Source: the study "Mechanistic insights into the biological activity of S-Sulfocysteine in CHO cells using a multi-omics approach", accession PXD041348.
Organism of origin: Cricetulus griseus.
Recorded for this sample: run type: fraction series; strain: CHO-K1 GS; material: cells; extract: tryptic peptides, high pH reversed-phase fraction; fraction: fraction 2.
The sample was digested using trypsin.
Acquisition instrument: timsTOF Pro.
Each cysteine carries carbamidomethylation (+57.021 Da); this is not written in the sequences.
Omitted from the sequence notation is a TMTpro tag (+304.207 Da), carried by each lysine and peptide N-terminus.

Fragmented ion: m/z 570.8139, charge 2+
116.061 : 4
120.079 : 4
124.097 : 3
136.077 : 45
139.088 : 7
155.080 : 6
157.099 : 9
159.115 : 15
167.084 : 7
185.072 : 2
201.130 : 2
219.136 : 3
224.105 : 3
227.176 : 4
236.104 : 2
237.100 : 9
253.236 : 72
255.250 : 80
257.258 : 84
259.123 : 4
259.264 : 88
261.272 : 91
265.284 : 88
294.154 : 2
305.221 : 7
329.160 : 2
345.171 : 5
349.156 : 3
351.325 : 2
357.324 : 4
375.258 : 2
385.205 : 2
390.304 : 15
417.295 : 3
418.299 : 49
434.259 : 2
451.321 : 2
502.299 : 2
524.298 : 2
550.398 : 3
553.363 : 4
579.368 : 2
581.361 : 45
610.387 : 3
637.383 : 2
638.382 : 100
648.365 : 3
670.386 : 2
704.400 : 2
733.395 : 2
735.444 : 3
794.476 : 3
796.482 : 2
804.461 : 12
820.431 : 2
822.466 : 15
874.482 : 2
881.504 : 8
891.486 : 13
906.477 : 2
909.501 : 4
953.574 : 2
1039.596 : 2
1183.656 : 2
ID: LYGPSSVN
P(correct): 95%
Modified residues: only the fixed ones | Elemental formula: C45[13C]7H82N10[15N]2O16 | Precursor mass error: -1.3 ppm | Matched intensity: 33% | Bonds covered: 6 of 7 | Measured neutral mass: 1139.613 Da | Order not fixed by the main ion series: V7-N8
Labelled peaks:
116.061 : 4 <?>
120.079 : 4 <?>
124.097 : 3 <?>
136.077 : 45 <Y immonium>
139.088 : 7 <?>
155.080 : 6 <?>
157.099 : 9 <?>
159.115 : 15 <?>
167.084 : 7 <?>
185.072 : 2 <?>
201.130 : 2 <?>
219.136 : 3 <?>
224.105 : 3 <?>
227.176 : 4 <?>
236.104 : 2 <?>
237.100 : 9 <?>
253.236 : 72 <?>
255.250 : 80 <?>
257.258 : 84 <?>
259.123 : 4 <?>
259.264 : 88 <?>
261.272 : 91 <?>
265.284 : 88 <?>
294.154 : 2 <?>
305.221 : 7 <?>
329.160 : 2 <?>
345.171 : 5 <?>
349.156 : 3 <?>
351.325 : 2 <?>
357.324 : 4 <?>
375.258 : 2 <?>
385.205 : 2 <?>
390.304 : 15 <a1>
417.295 : 3 <?>
418.299 : 49 <b1>
434.259 : 2 <?>
451.321 : 2 <?>
502.299 : 2 <?>
524.298 : 2 <?>
550.398 : 3 <?>
553.363 : 4 <a2>
579.368 : 2 <?>
581.361 : 45 <b2>
610.387 : 3 <a3>
637.383 : 2 <?>
638.382 : 100 <b3>
648.365 : 3 <?>
670.386 : 2 <?>
704.400 : 2 <?>
733.395 : 2 <?>
735.444 : 3 <b4>
794.476 : 3 <a5>
796.482 : 2 <?>
804.461 : 12 <b5-H2O>
820.431 : 2 <?>
822.466 : 15 <b5>
874.482 : 2 <?>
881.504 : 8 <a6>
891.486 : 13 <b6-H2O>
906.477 : 2 <?>
909.501 : 4 <b6>
953.574 : 2 <?>
1039.596 : 2 <?>
1183.656 : 2 <?>